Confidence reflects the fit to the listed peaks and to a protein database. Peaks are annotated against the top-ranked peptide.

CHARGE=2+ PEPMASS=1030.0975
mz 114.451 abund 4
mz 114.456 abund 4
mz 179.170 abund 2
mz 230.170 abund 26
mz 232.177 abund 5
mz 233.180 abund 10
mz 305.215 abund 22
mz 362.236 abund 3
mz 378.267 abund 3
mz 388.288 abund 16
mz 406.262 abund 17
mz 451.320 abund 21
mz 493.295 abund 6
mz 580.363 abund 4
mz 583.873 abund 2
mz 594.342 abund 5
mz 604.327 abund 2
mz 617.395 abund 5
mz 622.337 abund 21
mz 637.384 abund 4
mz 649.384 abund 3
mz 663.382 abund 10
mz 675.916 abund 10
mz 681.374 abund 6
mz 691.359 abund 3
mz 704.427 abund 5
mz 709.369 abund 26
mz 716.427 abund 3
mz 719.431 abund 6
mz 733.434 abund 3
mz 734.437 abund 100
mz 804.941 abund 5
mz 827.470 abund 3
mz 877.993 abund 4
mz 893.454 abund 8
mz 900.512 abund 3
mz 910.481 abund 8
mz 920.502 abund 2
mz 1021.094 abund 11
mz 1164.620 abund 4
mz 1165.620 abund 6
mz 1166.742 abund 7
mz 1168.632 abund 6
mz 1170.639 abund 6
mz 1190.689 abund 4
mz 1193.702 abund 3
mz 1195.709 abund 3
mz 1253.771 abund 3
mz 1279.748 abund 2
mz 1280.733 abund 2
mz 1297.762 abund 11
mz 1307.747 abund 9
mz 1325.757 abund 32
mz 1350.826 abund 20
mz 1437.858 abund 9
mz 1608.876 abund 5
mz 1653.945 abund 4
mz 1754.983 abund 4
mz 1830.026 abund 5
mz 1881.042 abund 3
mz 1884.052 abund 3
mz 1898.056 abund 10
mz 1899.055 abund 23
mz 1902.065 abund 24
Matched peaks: 451.320 y_1; 580.363 y_2; 637.384 y_3; 734.437 y_4; 1166.742 y_5; 583.873 y_5(2+); 1253.771 y_6; 1350.826 y_7; 675.916 y_7(2+); 1437.858 y_8; 719.431 y_8(2+); 1653.945 y_10; 827.470 y_10(2+); 406.262 b_1; 493.295 b_2; 622.337 b_3; 709.369 b_4; 893.454 b_6; 1325.757 b_7; 663.382 b_7(2+); 1608.876 b_10; 804.941 b_10(2+); 716.427 y_4-H2O; 604.327 b_3-H2O; 691.359 b_4-H2O; 1307.747 b_7-H2O; 378.267 a_1; 594.342 a_3; 681.374 a_4; 1297.762 a_7; 1021.094 precursor-H2O(2+); 617.395 internal PSK(tmtpro); 704.427 internal SPSK(tmtpro); 900.512 internal PSK(tmtpro)PGE; 305.215 whole tag
Suggested sequence: (tmtpro)-TSESPSK(tmtpro)PGEK(tmtpro)
Certainty: confident, 99%
Theoretical neutral mass: 2058.1779 Da
Precursor mass error: +1.3 ppm
Taxon: Homo sapiens

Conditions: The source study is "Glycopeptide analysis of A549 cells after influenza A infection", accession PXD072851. Sample details: organism: Homo sapiens; influenza A virus; strain: A549; material: cells; fraction: F13. Proteins were cut into peptides with trypsin. The experiment used HCD for fragmentation.